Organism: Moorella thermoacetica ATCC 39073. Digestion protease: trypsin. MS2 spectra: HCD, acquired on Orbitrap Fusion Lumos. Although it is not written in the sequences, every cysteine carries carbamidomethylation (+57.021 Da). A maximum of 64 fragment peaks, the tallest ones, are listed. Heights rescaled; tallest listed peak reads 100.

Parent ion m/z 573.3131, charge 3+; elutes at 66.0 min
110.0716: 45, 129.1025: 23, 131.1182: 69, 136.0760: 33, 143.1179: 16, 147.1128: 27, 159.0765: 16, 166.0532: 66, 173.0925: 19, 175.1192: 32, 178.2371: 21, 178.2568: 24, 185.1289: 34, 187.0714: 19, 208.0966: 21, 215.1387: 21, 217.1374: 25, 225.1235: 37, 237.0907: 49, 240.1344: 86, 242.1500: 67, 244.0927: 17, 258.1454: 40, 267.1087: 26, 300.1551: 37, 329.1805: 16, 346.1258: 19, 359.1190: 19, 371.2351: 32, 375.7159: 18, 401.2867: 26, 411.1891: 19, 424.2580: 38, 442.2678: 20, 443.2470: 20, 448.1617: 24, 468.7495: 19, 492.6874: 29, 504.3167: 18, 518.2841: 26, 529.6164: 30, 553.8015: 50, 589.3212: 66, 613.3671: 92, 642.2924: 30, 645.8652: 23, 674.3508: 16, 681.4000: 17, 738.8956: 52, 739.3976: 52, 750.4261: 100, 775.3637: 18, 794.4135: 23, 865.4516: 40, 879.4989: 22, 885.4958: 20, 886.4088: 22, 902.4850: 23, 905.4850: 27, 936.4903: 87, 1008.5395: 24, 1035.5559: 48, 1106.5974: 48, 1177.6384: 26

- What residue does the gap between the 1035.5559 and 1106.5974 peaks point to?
  The spacing comes out at 71.0415. That corresponds to alanine (A), residue mass 71.0371.

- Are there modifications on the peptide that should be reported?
  No modification to report.

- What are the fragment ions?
  175.1192 y1 +R, 401.2867 y3 +IL, 613.3671 y5 +PD, 750.4261 y6 +H, 375.7159 y6 2+, 865.4516 y7 +D, 936.4903 y8 +A, 468.7495 y8 2+, 1035.5559 y9 +V, 518.2841 y9 2+, 1106.5974 y10 +A, 553.8015 y10 2+, 1177.6384 y11 +A, 589.3212 y11 2+, 645.8652 y12 2+ +L, 738.8956 y14 2+ +GE, 242.1500 b2 +LQ, 794.4135 y15-NH3 2+, 225.1235 b2-NH3, 411.1891 b4-NH3, 159.0765 internal-GE-CO, 185.1289 internal-LA, 187.0714 internal-GE, 300.1551 internal-GEL, 110.0716 immonium H, 739.3976 y14 2+ 13C

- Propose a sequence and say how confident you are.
  LQGELAAVADHPDILR
Chance of being right: 99%
Likely interfering peptide: HEVEFPFLK, 2+, precursor 573.31. Ions: 147.1128 y1, 267.1087 b2, 504.3167 y4, 642.2924 b5, 879.4989 y7, 886.4088 b7, 1008.5395 y8